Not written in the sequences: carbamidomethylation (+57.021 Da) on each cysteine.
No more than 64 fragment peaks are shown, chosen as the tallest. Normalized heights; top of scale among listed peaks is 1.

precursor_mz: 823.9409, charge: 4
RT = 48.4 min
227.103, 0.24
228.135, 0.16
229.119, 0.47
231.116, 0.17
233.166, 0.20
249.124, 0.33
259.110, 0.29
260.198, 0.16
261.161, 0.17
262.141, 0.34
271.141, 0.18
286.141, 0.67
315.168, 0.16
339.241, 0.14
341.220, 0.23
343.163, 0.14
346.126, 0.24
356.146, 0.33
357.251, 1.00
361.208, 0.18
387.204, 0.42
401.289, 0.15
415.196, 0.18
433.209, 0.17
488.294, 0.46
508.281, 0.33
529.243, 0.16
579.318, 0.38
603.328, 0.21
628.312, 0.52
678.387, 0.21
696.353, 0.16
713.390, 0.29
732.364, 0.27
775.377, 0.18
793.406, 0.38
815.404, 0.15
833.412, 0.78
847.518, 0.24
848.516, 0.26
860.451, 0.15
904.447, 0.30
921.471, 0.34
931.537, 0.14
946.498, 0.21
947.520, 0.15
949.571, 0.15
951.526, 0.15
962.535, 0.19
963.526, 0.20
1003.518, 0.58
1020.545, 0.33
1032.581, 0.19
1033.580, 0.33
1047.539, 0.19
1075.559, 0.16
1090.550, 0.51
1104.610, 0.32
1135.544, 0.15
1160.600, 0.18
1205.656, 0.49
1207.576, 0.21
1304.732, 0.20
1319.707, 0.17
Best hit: EFGVNVFIVSVAKPIPEELGM(ox)VQDVAFVDK
Match probability: 90%
Other candidates: none
Monoisotopic mass: 3291.7101 Da; Cleavages seen: 9 of 29; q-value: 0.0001; Order not fixed by the main ion series: E1-V4, N5-M21, D29-K30
Annotation:
249.124  a2
259.110  b2-H2O
262.141  y2
271.141  internal-GVN
286.141  internal-DVA
339.241  internal-KPI
343.163  internal-VQD
356.146  internal-PEE
361.208  y3
415.196  b4-H2O
433.209  b4
508.281  y4
529.243  b5-H2O
579.318  y5
628.312  b6-H2O
678.387  y6
775.377  b7-H2O
793.406  y7
904.447  y8-NH3
921.471  y8
1003.518  y9-NH3
1020.545  y9
1075.559  b10-NH3
1160.600  y11-CH4SO
1207.576  y11-NH3

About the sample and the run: The study's record names Rattus norvegicus and Cavia porcellus. Experimental condition: run type: fraction series; material: cochlea (whole tissue); health: healthy; extract: SDS-PAGE in-gel trypsin digest; fraction: gel slice 4. Proteins were cut into peptides with trypsin. Acquisition: HCD on Q Exactive.